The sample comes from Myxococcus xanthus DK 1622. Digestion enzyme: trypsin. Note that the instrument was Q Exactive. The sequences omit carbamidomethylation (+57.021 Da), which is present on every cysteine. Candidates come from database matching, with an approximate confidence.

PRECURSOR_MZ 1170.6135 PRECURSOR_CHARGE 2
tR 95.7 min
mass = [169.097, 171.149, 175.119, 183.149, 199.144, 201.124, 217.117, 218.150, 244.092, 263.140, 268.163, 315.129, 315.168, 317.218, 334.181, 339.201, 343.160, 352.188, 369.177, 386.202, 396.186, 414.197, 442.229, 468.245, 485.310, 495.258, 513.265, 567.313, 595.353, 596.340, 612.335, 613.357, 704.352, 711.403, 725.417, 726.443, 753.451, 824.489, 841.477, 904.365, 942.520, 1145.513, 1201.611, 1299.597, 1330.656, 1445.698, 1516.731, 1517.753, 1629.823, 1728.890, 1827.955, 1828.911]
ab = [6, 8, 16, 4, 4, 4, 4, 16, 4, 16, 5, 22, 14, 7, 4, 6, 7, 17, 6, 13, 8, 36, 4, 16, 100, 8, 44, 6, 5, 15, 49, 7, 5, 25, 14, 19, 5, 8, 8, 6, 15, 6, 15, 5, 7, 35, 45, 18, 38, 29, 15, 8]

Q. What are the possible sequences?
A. AGADVVVVLADECVTDLQPAVAK
Certainty: firm

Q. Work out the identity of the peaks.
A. [(218.150, "y2"), (317.218, "y3"), (485.310, "y5"), (613.357, "y6"), (726.443, "y7"), (841.477, "y8"), (942.520, "y9"), (1201.611, "y11"), (1330.656, "y12"), (1445.698, "y13"), (1516.731, "y14"), (1629.823, "y15"), (1728.890, "y16"), (1827.955, "y17"), (315.129, "b4"), (414.197, "b5"), (513.265, "b6"), (612.335, "b7"), (711.403, "b8"), (824.489, "b9"), (201.124, "y2-NH3"), (596.340, "y6-NH3"), (396.186, "b5-H2O"), (495.258, "b6-H2O"), (386.202, "a5"), (169.097, "int. PA"), (171.149, "int. VV-CO"), (199.144, "int. VV"), (244.092, "int. GAD"), (268.163, "int. PAV"), (339.201, "int. LQP"), (343.160, "int. GADV")]

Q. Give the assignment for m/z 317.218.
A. The peak at m/z 317.218 is assigned to y3, which represents the last 3 residues (VAK), charge 1+.